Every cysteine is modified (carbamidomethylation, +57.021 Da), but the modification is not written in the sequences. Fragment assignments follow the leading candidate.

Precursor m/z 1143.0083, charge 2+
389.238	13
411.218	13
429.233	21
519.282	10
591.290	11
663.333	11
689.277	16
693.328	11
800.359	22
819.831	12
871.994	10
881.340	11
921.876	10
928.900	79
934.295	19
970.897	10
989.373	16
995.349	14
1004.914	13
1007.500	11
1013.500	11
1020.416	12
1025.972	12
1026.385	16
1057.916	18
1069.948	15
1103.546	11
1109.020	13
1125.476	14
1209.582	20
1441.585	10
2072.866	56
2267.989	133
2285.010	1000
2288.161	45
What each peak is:
389.238  y3 +EIK
1209.582  y10
928.900  y15^2+
2072.866  y17 +DT
429.233  b4
800.359  b7 +PCN
411.218  b4-H2O
2285.010  precursor
Sequence: IVDTPCNEM[Oxidation]NTDTFLEEIK
Match confidence: fairly high
Modified residues: oxidation on M9
Chemical formula: C96H153N23O37S2
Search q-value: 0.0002

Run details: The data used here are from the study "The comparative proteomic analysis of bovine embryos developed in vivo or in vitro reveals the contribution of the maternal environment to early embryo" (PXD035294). The origin of the sample is Bos taurus. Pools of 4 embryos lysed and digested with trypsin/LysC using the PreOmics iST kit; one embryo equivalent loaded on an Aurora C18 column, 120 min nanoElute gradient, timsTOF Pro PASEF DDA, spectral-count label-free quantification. Peptides were produced with trypsin as the protease. The measurements were made on timsTOF.